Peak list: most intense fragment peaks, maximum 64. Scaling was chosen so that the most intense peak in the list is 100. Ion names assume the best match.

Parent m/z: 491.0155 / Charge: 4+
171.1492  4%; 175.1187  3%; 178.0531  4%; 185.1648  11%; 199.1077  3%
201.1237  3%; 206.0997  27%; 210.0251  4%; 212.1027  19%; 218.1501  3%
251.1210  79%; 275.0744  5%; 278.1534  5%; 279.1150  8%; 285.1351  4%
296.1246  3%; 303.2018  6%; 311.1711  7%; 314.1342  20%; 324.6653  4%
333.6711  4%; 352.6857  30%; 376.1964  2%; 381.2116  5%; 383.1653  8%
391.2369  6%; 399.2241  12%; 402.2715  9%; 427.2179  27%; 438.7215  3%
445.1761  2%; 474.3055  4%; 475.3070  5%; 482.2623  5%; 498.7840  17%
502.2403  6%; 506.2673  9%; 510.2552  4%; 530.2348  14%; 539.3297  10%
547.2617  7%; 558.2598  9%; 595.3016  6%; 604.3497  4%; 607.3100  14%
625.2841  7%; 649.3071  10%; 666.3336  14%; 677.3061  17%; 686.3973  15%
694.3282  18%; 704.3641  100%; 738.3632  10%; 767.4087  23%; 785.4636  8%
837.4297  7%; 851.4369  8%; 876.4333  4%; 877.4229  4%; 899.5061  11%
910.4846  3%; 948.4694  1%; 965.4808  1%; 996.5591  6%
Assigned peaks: b5 694.3282, b5-NH3 677.3061, y9^2 498.7840, y6 686.3973, b4-NH3 530.2348, a5 666.3336, y8 899.5061, y5 539.3297, y4 402.2715, y7 785.4636, b3-NH3 383.1653, PNV internal 311.1711, b4 547.2617, y9 996.5591, y3 303.2018, b7-NH3 877.4229, b7-H2O 876.4333, b7-H2O^2 438.7215, b8 965.4808
Shortlist:
1. QDRFFISAPNVFHVGVK	99%
Molecular formula: C92H137N25O23; Error: +0.5 ppm; Intensity explained: 25%; Bond coverage: 9 of 16; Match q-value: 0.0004; Protein match: Complement C4 (LOC106573398, A0ABM3EVL7); Measured neutral mass: 1960.033 Da; Specificity: one end was not made by the enzyme; Stretches of unproven order: Q1-F4, I6-A8, G15-K17

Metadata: The sample was sourced from Salmo salar. Sample details: material: blood plasma. The digesting enzyme was trypsin. The instrument in this experiment was Q Exactive.